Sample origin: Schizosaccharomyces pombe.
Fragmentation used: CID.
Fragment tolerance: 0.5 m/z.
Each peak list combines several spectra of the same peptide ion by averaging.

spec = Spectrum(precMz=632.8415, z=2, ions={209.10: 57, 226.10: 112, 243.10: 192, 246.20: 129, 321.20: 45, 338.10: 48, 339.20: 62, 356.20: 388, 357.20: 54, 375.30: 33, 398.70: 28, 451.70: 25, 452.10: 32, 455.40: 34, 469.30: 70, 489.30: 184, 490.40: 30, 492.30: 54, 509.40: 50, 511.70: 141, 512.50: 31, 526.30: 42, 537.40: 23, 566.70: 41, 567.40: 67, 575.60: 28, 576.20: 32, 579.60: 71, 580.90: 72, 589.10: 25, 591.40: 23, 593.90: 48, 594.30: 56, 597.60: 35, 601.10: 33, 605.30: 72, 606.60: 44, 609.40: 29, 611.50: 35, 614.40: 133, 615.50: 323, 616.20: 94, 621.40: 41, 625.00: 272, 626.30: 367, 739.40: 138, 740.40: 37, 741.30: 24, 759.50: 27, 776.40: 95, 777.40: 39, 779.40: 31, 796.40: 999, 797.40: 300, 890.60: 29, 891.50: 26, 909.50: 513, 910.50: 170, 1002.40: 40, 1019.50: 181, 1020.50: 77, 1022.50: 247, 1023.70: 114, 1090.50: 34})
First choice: NQLLGIHNEAR (confident)
Modified residues: none | Elemental formula: C53H89N19O17 | Bond coverage: 9 of 10 | From protein: Protein vip1 (vip1, P87216) | Residues: 208-218 | Taxon: Schizosaccharomyces pombe | Residues the ladder does not order: N1-Q2
Labelled peaks:
* 226.10 = b2-NH3
* 243.10 = b2
* 246.20 = y2
* 338.10 = b3-H2O
* 339.20 = b3-NH3
* 356.20 = b3
* 375.30 = y3
* 398.70 = y7^2
* 455.40 = y8^2
* 469.30 = b4
* 489.30 = y4
* 490.40 = y4 iso1
* 511.70 = y9^2
* 526.30 = b5
* 621.40 = b6-H2O
* 626.30 = y5
* 739.40 = y6
* 740.40 = y6 iso1
* 759.50 = b7-NH3
* 776.40 = b7
* 777.40 = b7 iso1
* 779.40 = y7-NH3
* 796.40 = y7
* 797.40 = y7 iso1
* 890.60 = b8
* 909.50 = y8
* 910.50 = y8 iso1
* 1019.50 = b9
* 1020.50 = b9 iso1
* 1022.50 = y9
* 1090.50 = b10